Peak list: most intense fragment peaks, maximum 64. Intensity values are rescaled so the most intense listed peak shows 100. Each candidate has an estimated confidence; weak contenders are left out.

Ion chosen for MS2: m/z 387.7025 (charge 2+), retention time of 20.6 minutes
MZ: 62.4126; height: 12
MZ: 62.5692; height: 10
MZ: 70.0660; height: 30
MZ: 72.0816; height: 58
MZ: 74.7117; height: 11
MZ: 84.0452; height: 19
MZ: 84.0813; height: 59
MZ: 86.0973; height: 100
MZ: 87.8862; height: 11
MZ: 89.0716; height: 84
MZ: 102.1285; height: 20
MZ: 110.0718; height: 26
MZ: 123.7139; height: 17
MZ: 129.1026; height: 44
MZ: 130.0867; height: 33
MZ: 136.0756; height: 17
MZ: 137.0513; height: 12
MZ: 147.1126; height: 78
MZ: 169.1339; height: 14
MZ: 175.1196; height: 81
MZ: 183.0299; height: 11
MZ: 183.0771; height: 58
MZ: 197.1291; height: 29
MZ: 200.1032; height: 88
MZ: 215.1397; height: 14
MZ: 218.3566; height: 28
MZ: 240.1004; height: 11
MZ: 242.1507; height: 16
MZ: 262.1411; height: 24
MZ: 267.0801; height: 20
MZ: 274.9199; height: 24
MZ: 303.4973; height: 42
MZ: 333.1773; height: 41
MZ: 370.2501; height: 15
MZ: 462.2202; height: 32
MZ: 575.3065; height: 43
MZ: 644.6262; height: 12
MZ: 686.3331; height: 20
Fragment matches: 86.0973 imm(L/I), 200.1032 b2, 147.1126 y1, 84.0813 imm(K-NH3), 183.0771 b2-NH3, 129.1026 y1-H2O, 575.3065 y5, 333.1773 y3, 130.0867 y1-NH3, 462.2202 y4, 262.1411 y2, 686.3331 y6-NH3, 84.0452 imm(E-H2O), 242.1507 internal QI
Candidate: AQIEADK [99%]
Modified residues: none | Molecular formula: C32H55N9O13 | Monoisotopic mass: 773.3919 Da | Precursor error: -1.9 ppm | Measured neutral mass: 773.390 Da | Order not shown by the fragments: A1-Q2

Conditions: Species sampled: Drosophila melanogaster. The sample: material: cultured cells; medium: Schneider's Drosophila medium; time: 48 h. Protease: trypsin. Instrument and fragmentation method: Q Exactive HF, HCD.